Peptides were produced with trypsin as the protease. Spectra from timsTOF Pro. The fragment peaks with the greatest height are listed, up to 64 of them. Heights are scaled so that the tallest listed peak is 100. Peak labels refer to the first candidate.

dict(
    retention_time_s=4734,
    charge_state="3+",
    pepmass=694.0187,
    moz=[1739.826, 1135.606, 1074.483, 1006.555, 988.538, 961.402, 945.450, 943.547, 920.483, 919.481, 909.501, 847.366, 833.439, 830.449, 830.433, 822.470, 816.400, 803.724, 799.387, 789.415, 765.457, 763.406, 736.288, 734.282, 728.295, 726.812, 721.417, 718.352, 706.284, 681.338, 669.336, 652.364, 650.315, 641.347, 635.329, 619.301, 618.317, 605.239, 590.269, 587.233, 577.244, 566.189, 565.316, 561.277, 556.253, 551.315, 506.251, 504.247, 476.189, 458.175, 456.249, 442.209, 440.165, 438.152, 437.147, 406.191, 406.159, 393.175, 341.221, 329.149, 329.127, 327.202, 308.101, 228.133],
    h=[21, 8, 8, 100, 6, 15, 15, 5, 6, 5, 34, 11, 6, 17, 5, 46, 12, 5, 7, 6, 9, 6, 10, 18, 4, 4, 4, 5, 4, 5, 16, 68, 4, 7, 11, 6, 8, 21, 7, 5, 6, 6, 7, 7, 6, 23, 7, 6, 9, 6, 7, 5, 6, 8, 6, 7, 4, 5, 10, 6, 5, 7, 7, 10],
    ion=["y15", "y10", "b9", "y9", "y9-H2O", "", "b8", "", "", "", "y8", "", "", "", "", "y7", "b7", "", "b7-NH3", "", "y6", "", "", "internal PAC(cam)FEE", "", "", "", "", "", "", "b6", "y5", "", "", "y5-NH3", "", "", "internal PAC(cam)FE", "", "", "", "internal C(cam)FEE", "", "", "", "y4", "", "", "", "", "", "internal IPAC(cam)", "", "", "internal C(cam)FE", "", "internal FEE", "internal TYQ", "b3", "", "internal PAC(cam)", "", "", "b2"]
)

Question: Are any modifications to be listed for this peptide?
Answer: Yes, the peptide is modified: carbamidomethylation on C6.

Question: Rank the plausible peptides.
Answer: LNIPAC(cam)FEEPSGITYQLK
Confidence: 0.99

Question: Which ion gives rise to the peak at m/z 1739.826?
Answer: At m/z 1739.826: y15, corresponding to the last 15 residues (PACFEEPSGITYQLK), charge 1+.

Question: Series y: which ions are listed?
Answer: y4, y5, y6, y7, y8, y9, y10 and y15.

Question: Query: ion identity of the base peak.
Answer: m/z: 1006.555 | Ion: y9 | Description: the last 9 residues (PSGITYQLK), charge 1+